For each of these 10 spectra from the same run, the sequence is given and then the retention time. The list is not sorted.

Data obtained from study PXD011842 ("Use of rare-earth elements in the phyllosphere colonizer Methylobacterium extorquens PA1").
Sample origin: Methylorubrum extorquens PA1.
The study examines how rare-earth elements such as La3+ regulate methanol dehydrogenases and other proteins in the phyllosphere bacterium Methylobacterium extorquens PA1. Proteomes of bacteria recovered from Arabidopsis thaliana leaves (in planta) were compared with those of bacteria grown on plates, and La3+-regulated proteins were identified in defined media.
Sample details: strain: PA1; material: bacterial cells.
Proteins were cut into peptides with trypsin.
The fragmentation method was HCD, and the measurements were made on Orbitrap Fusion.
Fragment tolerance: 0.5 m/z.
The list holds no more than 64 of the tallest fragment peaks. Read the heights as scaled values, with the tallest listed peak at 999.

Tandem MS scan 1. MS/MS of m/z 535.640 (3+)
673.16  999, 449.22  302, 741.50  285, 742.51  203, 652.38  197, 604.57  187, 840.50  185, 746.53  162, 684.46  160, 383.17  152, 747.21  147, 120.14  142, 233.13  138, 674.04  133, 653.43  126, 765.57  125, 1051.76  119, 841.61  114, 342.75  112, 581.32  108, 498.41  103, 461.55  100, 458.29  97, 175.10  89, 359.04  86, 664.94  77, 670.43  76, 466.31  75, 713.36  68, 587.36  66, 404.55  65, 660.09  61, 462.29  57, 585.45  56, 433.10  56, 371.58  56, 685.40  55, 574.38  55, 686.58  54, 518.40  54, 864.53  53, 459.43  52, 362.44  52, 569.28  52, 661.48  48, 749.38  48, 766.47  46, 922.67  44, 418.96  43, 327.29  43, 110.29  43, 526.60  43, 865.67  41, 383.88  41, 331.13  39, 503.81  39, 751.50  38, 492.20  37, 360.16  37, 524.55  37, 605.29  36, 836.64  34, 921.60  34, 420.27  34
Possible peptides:
  LFHRPNVGPEVAIR: very high
Assigned peaks: 673.16 -> y(12)²⁺, 449.22 -> y(12)³⁺, 741.50 -> y(7), 604.57 -> y(11)²⁺, 840.50 -> y(8), 746.53 -> y(13)²⁺, 684.46 -> y(6), 120.14 -> F immonium, 233.13 -> a(2), 765.57 -> b(6), 1051.76 -> y(10), 841.61 -> y(8) iso1, 342.75 -> y(6)²⁺, 498.41 -> y(13)³⁺, 461.55 -> b(8)²⁺, 458.29 -> y(4), 175.10 -> y(1), 359.04 -> y(3), 587.36 -> y(5), 685.40 -> y(6) iso1, 574.38 -> b(10)²⁺, 864.53 -> b(7), 569.28 -> y(5)-H2O, 766.47 -> b(6) iso1, 110.29 -> H immonium, 526.60 -> y(10)²⁺, 921.60 -> b(8)
Eluted at 38.9 min

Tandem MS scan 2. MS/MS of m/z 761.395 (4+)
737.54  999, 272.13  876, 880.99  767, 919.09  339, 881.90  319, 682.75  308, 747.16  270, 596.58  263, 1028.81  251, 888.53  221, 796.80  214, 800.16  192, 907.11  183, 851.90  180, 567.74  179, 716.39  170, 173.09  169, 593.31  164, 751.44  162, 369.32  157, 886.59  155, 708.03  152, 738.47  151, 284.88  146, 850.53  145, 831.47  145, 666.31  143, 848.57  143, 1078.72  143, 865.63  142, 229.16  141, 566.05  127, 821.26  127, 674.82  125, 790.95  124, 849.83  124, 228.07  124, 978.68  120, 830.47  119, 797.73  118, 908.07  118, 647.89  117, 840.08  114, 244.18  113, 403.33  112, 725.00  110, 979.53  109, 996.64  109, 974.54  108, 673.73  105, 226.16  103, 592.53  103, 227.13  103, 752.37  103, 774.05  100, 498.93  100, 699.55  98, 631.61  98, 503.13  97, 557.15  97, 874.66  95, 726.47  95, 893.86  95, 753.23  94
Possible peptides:
  DGVMPPTLNLDNPSVETAIDLIPHEAKR: very high
Assigned peaks: 737.54 -> y(6), 272.13 -> b(3), 880.99 -> y(24)³⁺, 682.75 -> y(12)²⁺ or b(13)²⁺, 747.16 -> y(13)²⁺, 596.58 -> y(10)²⁺, 888.53 -> y(16)²⁺, 796.80 -> y(14)²⁺, 173.09 -> b(2), 738.47 -> y(6) iso1, 850.53 -> y(7), 1078.72 -> y(9), 840.08 -> y(15)²⁺, 244.18 -> a(3), 403.33 -> b(4), 503.13 -> y(4), 726.47 -> b(14)²⁺
Eluted at 92.1 min

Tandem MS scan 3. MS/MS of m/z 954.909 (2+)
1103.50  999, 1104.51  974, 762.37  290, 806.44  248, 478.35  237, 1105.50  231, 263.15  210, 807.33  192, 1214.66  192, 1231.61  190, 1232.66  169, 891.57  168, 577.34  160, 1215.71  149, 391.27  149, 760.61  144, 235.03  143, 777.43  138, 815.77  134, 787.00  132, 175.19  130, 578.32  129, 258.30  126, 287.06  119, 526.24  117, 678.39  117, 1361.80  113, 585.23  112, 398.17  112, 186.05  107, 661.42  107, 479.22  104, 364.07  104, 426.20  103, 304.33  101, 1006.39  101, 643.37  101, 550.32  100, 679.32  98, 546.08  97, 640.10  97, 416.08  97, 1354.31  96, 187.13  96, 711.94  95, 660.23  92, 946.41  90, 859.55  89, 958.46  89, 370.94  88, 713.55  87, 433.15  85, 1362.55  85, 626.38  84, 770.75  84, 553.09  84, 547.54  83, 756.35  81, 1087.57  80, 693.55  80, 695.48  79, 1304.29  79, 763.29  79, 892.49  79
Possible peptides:
  MMTGQEQPDEGQVSSER: very high
Assigned peaks: 1103.50 -> y(10), 762.37 -> y(7), 806.44 -> b(7), 478.35 -> y(4), 263.15 -> b(2), 1231.61 -> y(11), 1232.66 -> y(11) iso1, 891.57 -> y(8), 577.34 -> y(5), 391.27 -> y(3), 175.19 -> y(1), 678.39 -> b(6), 479.22 -> y(4) iso1, 364.07 -> b(3), 304.33 -> y(2), 1006.39 -> y(9), 660.23 -> b(6)-H2O, 763.29 -> y(7) iso1, 892.49 -> y(8) iso1
Eluted at 30.4 min

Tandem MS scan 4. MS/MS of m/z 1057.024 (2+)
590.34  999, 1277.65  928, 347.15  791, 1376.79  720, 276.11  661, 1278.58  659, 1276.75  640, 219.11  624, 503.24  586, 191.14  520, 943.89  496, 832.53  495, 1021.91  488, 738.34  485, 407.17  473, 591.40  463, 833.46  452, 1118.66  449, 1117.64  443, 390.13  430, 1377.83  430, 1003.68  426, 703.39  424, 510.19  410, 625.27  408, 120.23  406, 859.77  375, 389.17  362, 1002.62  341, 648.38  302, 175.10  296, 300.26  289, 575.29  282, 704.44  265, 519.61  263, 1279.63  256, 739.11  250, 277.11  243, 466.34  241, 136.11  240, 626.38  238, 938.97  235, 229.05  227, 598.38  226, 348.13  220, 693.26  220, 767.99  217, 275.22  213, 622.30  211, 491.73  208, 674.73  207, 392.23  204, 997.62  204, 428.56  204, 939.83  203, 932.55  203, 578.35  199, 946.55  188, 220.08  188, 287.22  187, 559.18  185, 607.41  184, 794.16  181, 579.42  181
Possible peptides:
  AFQYDIVC[Carbamidomethyl]NGIELSSGAIR: very high
Assigned peaks: 590.34 -> y(6), 347.15 -> b(3), 1276.75 -> y(12), 219.11 -> b(2), 503.24 -> y(5), 191.14 -> a(2), 832.53 -> y(8), 738.34 -> b(6), 591.40 -> y(6) iso1, 703.39 -> y(7), 510.19 -> b(4), 625.27 -> b(5), 120.23 -> F immonium, 1002.62 -> y(10), 175.10 -> y(1), 136.11 -> Y immonium, 938.97 -> y(17)-H2O²⁺, 997.62 -> b(8)
Eluted at 84.5 min

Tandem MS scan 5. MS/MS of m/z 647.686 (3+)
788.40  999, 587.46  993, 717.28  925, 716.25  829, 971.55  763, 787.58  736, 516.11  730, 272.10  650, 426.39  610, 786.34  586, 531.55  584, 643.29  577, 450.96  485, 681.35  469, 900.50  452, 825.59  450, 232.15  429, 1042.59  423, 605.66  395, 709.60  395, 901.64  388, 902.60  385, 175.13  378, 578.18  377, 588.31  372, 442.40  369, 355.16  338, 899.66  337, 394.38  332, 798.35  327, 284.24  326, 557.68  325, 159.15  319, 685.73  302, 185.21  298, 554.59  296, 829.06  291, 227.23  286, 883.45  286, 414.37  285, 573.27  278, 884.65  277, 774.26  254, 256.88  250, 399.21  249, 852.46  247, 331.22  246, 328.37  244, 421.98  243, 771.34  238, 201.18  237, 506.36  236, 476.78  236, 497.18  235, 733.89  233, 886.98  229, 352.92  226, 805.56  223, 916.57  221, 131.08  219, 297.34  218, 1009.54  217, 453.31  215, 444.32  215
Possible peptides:
  SALTAAEAALAALAEANAVGR: very high
Assigned peaks: 587.46 -> y(6), 716.25 -> y(7), 971.55 -> y(10), 787.58 -> y(8), 516.11 -> y(5), 272.10 -> b(3), 786.34 -> b(9), 900.50 -> y(9), 232.15 -> y(2), 1042.59 -> y(11), 175.13 -> y(1), 578.18 -> b(13)²⁺ or y(12)²⁺, 588.31 -> y(6) iso1, 899.66 -> b(10), 159.15 -> b(2), 331.22 -> y(3), 476.78 -> b(11)-H2O²⁺, 497.18 -> b(6)-H2O, 131.08 -> a(2), 444.32 -> b(5)
Eluted at 106.5 min

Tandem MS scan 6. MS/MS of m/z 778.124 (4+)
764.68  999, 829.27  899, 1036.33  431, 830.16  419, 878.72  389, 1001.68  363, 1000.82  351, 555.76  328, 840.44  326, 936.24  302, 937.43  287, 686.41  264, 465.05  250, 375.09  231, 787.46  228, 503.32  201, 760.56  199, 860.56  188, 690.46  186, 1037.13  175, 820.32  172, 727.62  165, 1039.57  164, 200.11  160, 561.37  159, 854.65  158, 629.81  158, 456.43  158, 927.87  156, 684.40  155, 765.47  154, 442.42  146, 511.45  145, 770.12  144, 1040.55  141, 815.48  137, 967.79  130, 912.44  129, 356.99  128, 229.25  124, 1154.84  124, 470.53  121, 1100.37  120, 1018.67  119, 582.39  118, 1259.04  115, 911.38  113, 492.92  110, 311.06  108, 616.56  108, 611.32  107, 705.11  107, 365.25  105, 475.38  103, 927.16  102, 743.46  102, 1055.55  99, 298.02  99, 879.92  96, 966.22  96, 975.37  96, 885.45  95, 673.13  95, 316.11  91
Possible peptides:
  DVSHGDTQAQAEDVEGVLRELGIEADAER: very high
Assigned peaks: 764.68 -> y(14)²⁺, 829.27 -> y(15)²⁺, 1036.33 -> y(19)²⁺, 878.72 -> y(16)²⁺, 1000.82 -> y(18)²⁺, 555.76 -> b(11)²⁺, 840.44 -> b(8), 936.24 -> y(17)²⁺, 860.56 -> y(8), 690.46 -> y(6), 727.62 -> b(14)²⁺, 1039.57 -> b(10), 561.37 -> y(5), 456.43 -> b(9)²⁺, 684.40 -> a(7), 770.12 -> b(22)³⁺, 356.99 -> b(7)²⁺, 1100.37 -> y(20)²⁺, 911.38 -> b(9), 611.32 -> b(6), 966.22 -> y(27)³⁺
Eluted at 91.3 min

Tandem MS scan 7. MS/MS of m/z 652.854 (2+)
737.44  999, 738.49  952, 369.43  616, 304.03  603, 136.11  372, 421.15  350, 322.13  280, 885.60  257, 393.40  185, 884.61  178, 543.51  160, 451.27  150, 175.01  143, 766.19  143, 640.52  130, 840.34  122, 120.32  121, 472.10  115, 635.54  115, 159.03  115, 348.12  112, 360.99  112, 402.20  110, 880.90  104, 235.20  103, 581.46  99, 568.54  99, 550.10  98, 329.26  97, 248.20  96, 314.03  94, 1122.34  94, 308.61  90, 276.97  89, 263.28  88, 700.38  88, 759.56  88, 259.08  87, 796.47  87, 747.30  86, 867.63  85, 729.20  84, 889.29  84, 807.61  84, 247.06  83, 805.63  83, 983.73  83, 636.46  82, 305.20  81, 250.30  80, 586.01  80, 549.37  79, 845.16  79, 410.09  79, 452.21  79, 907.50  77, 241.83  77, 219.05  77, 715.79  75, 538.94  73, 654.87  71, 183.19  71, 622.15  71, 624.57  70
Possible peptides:
  GTYVFPPAPSLR: very high
Assigned peaks: 737.44 -> y(7), 369.43 -> y(7)²⁺, 304.03 -> b(3)-H2O, 136.11 -> Y immonium, 421.15 -> b(4), 322.13 -> b(3), 884.61 -> y(8), 543.51 -> y(5), 175.01 -> y(1), 640.52 -> y(6), 120.32 -> F immonium, 472.10 -> y(4), 159.03 -> b(2), 983.73 -> y(9), 624.57 -> y(11)²⁺
Eluted at 64.8 min

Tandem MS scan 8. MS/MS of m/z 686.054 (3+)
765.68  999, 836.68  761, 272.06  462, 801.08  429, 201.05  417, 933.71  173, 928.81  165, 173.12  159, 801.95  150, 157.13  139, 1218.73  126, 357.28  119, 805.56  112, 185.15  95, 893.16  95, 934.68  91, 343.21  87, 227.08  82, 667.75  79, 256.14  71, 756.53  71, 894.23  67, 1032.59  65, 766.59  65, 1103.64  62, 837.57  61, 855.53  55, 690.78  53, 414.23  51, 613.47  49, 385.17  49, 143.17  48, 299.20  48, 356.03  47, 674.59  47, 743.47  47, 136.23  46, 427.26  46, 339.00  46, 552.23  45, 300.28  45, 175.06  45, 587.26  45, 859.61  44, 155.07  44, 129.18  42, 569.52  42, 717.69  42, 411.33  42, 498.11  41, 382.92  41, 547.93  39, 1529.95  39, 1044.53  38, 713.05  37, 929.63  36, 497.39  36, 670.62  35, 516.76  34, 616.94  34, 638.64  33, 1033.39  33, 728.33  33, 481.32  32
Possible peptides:
  AEAIAAPTLDAVKDIVGFVR: very high
Assigned peaks: 765.68 -> y(14)²⁺, 836.68 -> y(16)²⁺, 272.06 -> b(3), 801.08 -> y(15)²⁺, 201.05 -> b(2), 933.71 -> y(8), 928.81 -> y(18)²⁺, 173.12 -> a(2), 157.13 -> y(1)-H2O, 1218.73 -> y(11), 357.28 -> a(4), 805.56 -> y(7), 893.16 -> y(17)²⁺, 934.68 -> y(8) iso1, 256.14 -> y(2)-H2O, 756.53 -> y(14)-H2O²⁺, 1032.59 -> y(9), 1103.64 -> y(10), 385.17 -> b(4), 175.06 -> y(1), 1529.95 -> y(14), 516.76 -> y(9)²⁺
Eluted at 94.8 min

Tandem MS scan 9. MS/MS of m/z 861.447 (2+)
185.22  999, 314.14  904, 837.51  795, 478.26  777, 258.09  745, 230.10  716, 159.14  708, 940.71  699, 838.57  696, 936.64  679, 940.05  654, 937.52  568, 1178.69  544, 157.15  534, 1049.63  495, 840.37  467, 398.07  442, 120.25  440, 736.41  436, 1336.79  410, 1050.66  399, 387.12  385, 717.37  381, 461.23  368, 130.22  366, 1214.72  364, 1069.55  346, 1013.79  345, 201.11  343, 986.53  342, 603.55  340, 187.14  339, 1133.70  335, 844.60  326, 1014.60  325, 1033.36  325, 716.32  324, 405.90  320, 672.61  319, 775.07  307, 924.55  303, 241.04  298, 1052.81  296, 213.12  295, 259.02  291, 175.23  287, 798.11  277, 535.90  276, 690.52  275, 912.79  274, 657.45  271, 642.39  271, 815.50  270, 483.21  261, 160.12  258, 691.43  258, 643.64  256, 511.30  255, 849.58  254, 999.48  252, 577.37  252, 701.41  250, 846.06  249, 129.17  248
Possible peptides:
  WAEGTGALVFLVSSER: very high
Assigned peaks: 837.51 -> y(7), 478.26 -> y(4), 258.09 -> b(2), 230.10 -> a(2), 936.64 -> y(8), 157.15 -> y(1)-H2O, 1049.63 -> y(9), 120.25 -> F immonium, 1050.66 -> y(9) iso1, 387.12 -> b(3), 175.23 -> y(1), 690.52 -> y(6), 577.37 -> y(5)
Eluted at 89.6 min

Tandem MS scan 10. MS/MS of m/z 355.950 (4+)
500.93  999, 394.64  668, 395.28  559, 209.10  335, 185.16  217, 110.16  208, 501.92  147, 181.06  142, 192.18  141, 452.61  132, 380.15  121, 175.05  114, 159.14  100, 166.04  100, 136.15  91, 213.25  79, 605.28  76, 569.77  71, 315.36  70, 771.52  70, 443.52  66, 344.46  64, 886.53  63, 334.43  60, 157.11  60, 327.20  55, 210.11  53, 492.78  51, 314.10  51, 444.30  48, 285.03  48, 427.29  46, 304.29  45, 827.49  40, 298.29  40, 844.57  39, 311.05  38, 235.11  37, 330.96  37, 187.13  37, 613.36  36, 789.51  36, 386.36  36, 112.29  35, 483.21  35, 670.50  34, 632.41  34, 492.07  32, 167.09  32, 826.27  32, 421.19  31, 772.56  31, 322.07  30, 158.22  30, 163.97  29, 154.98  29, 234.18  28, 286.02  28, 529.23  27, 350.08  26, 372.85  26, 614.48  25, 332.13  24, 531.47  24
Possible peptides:
  VIAHPDTGWLRR: very high
Assigned peaks: 500.93 -> y(8)²⁺, 394.64 -> y(6)²⁺, 185.16 -> a(2), 110.16 -> H immonium, 452.61 -> y(7)²⁺, 380.15 -> y(9)³⁺, 175.05 -> y(1), 159.14 -> W immonium, 166.04 -> y(2)²⁺, 213.25 -> b(2), 421.19 -> b(4)
Eluted at 36.3 min